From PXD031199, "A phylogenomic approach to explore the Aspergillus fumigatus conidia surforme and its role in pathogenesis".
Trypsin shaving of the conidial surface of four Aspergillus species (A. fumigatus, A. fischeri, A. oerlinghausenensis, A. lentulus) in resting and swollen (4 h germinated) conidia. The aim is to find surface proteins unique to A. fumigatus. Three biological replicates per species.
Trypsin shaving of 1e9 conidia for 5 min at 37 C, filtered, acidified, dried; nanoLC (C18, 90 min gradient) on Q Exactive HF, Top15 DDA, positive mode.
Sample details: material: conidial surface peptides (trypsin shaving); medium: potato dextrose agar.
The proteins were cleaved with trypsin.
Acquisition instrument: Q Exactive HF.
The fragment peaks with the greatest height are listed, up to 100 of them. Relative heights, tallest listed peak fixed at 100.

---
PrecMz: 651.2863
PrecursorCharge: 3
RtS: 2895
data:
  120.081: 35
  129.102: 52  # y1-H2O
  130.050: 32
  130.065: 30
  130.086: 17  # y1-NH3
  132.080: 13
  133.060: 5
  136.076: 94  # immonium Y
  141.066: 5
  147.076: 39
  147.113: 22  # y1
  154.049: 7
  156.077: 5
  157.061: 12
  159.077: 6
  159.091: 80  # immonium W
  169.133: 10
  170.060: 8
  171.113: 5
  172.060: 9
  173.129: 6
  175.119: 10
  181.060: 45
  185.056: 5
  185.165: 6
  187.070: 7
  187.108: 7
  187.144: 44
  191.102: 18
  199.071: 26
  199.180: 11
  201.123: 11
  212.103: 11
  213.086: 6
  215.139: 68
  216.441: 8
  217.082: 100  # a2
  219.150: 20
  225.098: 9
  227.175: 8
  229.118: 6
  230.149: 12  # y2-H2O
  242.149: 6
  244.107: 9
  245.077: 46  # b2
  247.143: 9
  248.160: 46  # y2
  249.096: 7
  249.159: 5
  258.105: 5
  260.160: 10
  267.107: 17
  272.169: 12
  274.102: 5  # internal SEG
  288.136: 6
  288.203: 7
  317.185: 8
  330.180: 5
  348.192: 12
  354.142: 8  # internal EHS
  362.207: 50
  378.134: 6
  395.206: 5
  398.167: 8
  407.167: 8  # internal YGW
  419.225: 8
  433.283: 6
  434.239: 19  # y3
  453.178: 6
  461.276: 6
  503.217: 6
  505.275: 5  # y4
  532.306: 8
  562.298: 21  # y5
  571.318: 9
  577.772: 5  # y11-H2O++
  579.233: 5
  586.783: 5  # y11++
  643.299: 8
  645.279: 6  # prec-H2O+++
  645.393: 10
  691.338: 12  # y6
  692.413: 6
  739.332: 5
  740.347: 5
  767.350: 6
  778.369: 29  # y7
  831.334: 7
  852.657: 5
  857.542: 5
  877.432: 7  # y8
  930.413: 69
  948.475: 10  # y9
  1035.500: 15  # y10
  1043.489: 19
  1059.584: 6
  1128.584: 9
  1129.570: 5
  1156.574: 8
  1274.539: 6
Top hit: DEYGWEHSAVSEGAWTK
Confidence: 0.99
PTMs: none; Molecular formula: C87H118N22O30; Theoretical neutral mass: 1950.8384 Da; Mass error: -0.7 ppm; Matched intensity: 39%; Cleavages seen: 12 of 16; Observed mass: 1950.837 Da; Order not shown by the fragments: D1-E2, Y3-E6